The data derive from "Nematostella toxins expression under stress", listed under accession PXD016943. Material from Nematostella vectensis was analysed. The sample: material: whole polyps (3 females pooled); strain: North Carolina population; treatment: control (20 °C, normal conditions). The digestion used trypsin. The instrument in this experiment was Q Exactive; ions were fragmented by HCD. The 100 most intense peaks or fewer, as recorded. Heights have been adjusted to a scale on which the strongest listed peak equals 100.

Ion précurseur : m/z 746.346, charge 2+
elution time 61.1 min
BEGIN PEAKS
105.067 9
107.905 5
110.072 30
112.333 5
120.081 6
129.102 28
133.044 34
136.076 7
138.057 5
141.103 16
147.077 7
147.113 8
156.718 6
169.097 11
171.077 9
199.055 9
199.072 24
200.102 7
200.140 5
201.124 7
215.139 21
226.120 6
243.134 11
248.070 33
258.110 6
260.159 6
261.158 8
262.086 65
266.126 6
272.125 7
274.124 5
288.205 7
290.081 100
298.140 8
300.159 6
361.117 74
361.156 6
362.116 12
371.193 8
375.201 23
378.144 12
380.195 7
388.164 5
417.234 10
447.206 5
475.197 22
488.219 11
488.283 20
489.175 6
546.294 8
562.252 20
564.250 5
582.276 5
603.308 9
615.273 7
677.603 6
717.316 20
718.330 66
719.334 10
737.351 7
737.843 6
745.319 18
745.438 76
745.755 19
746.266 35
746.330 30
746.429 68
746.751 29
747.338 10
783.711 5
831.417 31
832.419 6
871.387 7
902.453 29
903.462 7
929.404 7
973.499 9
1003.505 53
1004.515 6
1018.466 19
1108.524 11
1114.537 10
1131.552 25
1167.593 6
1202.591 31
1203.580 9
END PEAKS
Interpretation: C[Carbamidomethyl]EAQTAIDDLNNK (prob. 99%)
Theoretical neutral mass: 1490.6671 Da; Explained intensity: 44%; Bonds covered: 11 of 12; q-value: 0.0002
Ion assignments:
mz,ion
129.102,y1-H2O
133.044,a1
147.113,y1
200.102,internal AQ
261.158,y2
262.086,a2
290.081,b2
361.117,b3
375.201,y3
488.283,y4
489.175,b4
603.308,y5
718.330,y6
719.334,y6 isotope
831.417,y7
832.419,y7 isotope
902.453,y8
903.462,y8 isotope
1003.505,y9
1004.515,y9 isotope
1114.537,y10-NH3
1131.552,y10
1202.591,y11